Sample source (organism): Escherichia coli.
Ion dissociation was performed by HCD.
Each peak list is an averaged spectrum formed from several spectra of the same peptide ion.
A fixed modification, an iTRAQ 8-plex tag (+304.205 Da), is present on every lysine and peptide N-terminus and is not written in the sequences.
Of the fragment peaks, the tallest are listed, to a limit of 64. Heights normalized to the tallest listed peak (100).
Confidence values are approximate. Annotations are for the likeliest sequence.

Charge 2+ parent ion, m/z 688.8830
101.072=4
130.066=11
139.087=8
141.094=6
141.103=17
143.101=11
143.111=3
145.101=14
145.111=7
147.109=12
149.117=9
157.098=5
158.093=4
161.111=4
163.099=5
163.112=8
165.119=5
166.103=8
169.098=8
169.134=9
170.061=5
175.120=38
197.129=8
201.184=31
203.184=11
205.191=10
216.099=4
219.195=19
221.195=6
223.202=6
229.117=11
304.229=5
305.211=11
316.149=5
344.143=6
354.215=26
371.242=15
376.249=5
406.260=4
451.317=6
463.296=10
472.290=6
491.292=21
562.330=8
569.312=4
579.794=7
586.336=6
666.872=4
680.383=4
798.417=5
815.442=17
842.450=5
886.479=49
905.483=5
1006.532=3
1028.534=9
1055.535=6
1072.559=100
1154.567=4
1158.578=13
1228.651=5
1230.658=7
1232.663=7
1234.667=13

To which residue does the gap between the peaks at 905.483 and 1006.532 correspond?
The peaks are 101.049 apart, matching threonine (T) with residue mass 101.048.

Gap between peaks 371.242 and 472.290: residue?
Peak-to-peak difference 101.048; matches threonine (T), residue mass 101.048.

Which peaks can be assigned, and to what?
175.120 y1 +R; 371.242 y3 +PV; 472.290 y4 +T; 586.336 y5 +N; 815.442 y7 +QT; 886.479 y8 +A; 491.292 b1 +W; 562.330 b2 +A; 905.483 b5 +QTN; 1006.532 b6 +T; 158.093 y1-NH3; 354.215 y3-NH3; 569.312 y5-NH3; 798.417 y7-NH3; 463.296 a1; 101.072 imm. Q; 305.211 cleaved tag

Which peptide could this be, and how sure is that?
WAQTNTPVR
Est. probability: 0.99

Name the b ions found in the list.
b1, b2, b5 and b6.

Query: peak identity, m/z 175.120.
Ion: y1. m/z: 175.120. Corresponds to the last residue (R), charge 1+.